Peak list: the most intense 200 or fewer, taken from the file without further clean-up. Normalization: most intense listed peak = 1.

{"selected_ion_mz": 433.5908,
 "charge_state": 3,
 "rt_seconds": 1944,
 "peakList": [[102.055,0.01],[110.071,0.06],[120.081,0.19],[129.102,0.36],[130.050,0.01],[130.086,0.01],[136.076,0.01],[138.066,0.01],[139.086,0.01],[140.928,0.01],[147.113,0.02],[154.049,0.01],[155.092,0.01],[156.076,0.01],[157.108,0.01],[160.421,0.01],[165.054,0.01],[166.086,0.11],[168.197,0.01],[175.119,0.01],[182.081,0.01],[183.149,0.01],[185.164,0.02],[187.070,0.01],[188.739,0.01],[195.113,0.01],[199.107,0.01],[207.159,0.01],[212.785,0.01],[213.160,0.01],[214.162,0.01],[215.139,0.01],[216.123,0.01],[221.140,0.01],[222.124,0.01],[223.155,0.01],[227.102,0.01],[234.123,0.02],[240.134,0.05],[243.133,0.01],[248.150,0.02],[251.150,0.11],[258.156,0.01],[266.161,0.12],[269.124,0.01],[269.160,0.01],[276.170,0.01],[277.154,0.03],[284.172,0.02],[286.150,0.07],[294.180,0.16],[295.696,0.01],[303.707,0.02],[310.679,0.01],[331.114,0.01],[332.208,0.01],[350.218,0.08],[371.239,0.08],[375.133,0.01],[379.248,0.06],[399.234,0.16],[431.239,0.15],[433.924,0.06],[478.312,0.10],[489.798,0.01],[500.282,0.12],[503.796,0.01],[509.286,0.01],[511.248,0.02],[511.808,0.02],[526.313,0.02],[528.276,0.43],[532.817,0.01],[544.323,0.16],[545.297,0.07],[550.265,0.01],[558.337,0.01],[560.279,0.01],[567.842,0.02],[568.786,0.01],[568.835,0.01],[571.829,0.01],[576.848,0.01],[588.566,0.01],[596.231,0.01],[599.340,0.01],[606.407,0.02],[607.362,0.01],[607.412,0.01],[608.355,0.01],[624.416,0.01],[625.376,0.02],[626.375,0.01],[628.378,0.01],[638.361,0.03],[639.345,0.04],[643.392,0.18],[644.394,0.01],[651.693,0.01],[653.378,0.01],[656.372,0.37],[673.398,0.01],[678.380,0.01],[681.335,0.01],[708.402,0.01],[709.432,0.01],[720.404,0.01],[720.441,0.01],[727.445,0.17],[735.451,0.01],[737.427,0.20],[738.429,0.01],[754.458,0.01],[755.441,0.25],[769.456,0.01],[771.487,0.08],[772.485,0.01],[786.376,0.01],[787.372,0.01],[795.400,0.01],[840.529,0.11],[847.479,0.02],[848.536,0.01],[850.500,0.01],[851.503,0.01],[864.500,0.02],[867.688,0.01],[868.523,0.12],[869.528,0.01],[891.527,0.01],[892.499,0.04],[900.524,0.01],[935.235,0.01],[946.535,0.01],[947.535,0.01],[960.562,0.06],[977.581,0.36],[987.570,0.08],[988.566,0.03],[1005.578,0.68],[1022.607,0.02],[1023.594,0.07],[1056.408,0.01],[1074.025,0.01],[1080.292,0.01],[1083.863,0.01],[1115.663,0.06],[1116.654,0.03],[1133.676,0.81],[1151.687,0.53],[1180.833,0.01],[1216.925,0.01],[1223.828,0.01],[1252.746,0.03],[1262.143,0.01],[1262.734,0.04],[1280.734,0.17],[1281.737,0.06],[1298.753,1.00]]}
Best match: RELEKVLHKF - 0.99
Modifications: none
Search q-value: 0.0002
Neutral mass: 1297.751 Da
Labelled peaks: p = 1298.753, b(9) = 1133.676, b(8) = 1005.578, b(4) = 528.276, b(5) = 656.372, a(8) = 977.581, b(6) = 755.441, b(6)-H2O = 737.427, imm(F) = 120.081, y(5) = 643.392, a(6) = 727.445, y(2) = 294.180, b(3) = 399.234, y(4) = 544.323, y(3) = 431.239, a(4) = 500.282, internal HK = 266.161, b(7) = 868.523, internal LH = 251.150, y(1) = 166.086, a(7) = 840.529, internal KVLH = 478.312, y(6) = 771.487, b(8)-H2O = 987.570, internal VLH = 350.218, a(3) = 371.239, b(2) = 286.150, imm(H) = 110.071, b(9)-H2O = 1115.663, b(5)-NH3 = 639.345, b(5)-H2O = 638.361, y(2)-NH3 = 277.154, b(8)-H2O isotope = 988.566, internal VL-CO = 185.164, y(4)-H2O = 526.313, b(4)-NH3 = 511.248, internal LH-CO = 223.155, b(2)-NH3 = 269.124, b(7) isotope = 869.528, b(9)-H2O^2 = 558.337, a(2) = 258.156, y(3)^2 = 216.123, y(7) = 900.524, imm(E) = 102.055, y(6)-NH3 = 754.458, internal EL-CO = 215.139, internal VL = 213.160, internal EL = 243.133, y(2)-H2O = 276.170, y(9)^2 = 571.829, b(6)-H2O isotope = 738.429, a(5) = 628.378, internal VL isotope = 214.162, y(6) isotope = 772.485, y(5) isotope = 644.394

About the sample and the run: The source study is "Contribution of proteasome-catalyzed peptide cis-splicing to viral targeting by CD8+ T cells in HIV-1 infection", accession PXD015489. The sample analysed here came from Homo sapiens. The sample: strain: C8166; material: T cell line cells; treatment: HIV-1 IIIB infection; extract: HLA class I-bound peptides (W6/32 immunoprecipitation). The peptides were measured without protease digestion. These spectra were measured on Orbitrap Fusion Lumos.